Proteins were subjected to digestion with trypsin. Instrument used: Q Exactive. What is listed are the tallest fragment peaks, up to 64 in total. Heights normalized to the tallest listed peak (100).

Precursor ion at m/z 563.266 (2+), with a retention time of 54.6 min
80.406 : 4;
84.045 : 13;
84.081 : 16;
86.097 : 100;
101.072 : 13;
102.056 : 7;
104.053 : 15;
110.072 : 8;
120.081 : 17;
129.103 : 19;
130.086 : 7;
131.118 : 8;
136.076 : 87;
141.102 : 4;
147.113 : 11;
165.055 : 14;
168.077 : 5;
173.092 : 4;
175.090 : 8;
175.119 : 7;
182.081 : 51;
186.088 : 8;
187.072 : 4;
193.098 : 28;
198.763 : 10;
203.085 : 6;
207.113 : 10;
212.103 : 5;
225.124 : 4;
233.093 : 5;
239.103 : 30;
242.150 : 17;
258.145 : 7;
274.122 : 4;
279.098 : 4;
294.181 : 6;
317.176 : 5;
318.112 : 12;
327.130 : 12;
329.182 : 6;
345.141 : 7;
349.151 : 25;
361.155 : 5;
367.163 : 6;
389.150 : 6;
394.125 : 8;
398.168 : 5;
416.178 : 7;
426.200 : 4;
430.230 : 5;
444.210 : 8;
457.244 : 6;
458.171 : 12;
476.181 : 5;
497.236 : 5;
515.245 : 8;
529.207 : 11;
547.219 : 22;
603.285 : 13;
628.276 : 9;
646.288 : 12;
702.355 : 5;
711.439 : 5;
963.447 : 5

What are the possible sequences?
MADASAVIQGY
Est. probability: 0.99
Close rivals: -

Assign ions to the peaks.
imm(L/I): 86.097
imm(Y): 136.076
y1: 182.081
y2: 239.103
y3-H2O: 349.151
b6: 547.219
int(IQ): 242.150
imm(M): 104.053
imm(Q-NH3): 84.045
imm(Q): 101.072
b7: 646.288
b5-H2O: 458.171
b3: 318.112
b6-H2O: 529.207
b7-H2O: 628.276
a2: 175.090
int(QG): 186.088
int(SAV): 258.145
int(ADAS): 345.141
int(ASAV): 329.182
y3: 367.163
b4: 389.150
b2: 203.085
b5: 476.181
a4: 361.155
int(AD): 187.072

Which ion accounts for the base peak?
For m/z 86.097, the assignment is imm(L/I): the immonium ion of leucine or isoleucine.

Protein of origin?
Urocanate reductase (FUT82_06015, A0AAE6ISU1, Treponema phagedenis), residues 468 to 478; the same sequence is also encoded elsewhere (other genes: 1).